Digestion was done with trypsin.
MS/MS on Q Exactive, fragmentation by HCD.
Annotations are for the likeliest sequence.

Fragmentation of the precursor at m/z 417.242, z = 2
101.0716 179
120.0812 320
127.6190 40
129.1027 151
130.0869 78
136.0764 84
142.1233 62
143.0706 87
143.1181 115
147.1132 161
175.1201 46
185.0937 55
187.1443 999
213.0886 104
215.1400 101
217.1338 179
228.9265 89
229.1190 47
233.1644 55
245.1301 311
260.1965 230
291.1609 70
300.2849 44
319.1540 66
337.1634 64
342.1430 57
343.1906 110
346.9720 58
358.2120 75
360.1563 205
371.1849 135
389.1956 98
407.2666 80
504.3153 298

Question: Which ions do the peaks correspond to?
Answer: {"120.0812": "immonium F", "129.1027": "y_1-H2O", "130.0869": "y_1-NH3", "147.1132": "y_1", "185.0937": "int(DP-CO)", "187.1443": "a_2", "213.0886": "int(DP)", "215.1400": "b_2", "217.1338": "int(PF-CO)", "229.1190": "int(LD)", "245.1301": "int(PF)", "260.1965": "y_2", "358.2120": "int(PFL)", "360.1563": "int(DPF)", "407.2666": "y_3", "504.3153": "y_4"}

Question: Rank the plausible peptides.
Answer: TLDPFLK [98%]

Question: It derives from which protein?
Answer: RE65032p (Q6AWP5), residues 310 to 316 (other genes whose proteins hold it: 1).

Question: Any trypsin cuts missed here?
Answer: Missed cleavages: none.

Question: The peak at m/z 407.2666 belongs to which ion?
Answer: m/z 407.2666 is labelled y_3, which refers to the last 3 residues (FLK), charge 1+.

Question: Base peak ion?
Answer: The ion a_2 accounts for m/z 187.1443: the first 2 residues (TL), charge 1+, minus CO.